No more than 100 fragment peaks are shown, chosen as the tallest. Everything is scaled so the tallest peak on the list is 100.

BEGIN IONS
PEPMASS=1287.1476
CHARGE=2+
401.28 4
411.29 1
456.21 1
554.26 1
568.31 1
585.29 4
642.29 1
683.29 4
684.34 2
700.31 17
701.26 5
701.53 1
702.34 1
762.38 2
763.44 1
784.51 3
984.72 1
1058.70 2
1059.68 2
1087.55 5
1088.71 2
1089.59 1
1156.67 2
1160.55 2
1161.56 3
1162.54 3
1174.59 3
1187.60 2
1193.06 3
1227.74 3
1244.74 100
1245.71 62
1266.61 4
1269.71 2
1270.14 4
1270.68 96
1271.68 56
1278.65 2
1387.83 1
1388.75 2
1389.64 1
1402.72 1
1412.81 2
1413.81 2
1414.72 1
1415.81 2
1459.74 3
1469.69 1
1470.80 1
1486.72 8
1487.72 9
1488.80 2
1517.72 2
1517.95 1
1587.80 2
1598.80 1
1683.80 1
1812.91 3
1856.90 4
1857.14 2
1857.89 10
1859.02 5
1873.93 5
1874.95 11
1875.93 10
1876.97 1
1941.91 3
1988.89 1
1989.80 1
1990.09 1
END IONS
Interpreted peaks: y6 = 762.38 | y9 +PVE = 1087.55 | y12 +ILV = 1412.81 | y16 = 1873.93 | b4 = 456.21 | b5 +E = 585.29 | b6 +D = 700.31 | b10 = 1161.56 | b13 +ILV = 1486.72 | y16-17 = 1856.90 | b6-17 = 683.29 | b6+i = 701.26 | y6+i = 763.44 | y9+i = 1088.71 | b10+i = 1162.54 | y12+i = 1413.81
Candidates:
1. REGLEDQFGEILVPVEEVVEMR (confidence 90%)
PTMs: none
Formula: C112H181N29O38S
Theoretical neutral mass: 2572.2843 Da
Bond coverage: 6 of 21
Precursor neutral mass: 2572.281 Da

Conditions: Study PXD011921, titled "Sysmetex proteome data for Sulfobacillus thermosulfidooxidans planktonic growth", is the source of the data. Conditions of this sample: organism: Sulfobacillus thermosulfidooxidans; strain: DSM 9293; genome: GCF_900176145.1; material: planktonic cells. Protein cleavage by trypsin. Acquisition was done on LTQ Orbitrap Elite. Fragment masses are of low resolution, good to about 0.5 m/z.